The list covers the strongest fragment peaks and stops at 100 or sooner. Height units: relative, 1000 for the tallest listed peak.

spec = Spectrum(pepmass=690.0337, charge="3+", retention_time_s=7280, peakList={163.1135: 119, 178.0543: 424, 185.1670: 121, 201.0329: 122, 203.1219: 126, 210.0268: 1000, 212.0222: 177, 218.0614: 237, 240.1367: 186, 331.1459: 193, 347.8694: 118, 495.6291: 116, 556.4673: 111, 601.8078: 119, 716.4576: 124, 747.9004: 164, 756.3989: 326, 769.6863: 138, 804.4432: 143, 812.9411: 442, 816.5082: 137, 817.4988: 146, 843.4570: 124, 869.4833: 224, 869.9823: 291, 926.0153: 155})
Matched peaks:
756.3989,y14++
812.9411,y15++ +L
869.4833,y16++ +I
218.0614,b2 +GC[+57.0215]
331.1459,b3 +L
869.9823,y16++ isotope
Plausible peptides: {"GC[+57.0215]LILSDELNHTSLVLGAR": "fairly high"}
Chemical formula: C88H150N26O29S
Calculated mass: 2067.0783 Da
Precursor mass error: +0.5 ppm
Cleavages seen: 4 of 18
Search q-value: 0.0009
Protein: Serine palmitoyltransferase 3 (SPTLC3, Q9NUV7)
Order taken from the database: G1-C2, S6-R19

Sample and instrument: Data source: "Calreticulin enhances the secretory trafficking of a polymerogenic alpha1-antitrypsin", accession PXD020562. Sample: Homo sapiens. Sample conditions: strain: Huh7.5; material: hepatoma cells; treatment: transfected with eYFP-ATZ; extract: GFP-Trap pull-down of eYFP-ATZ. Protease: trypsin. Note that fragmentation was by HCD.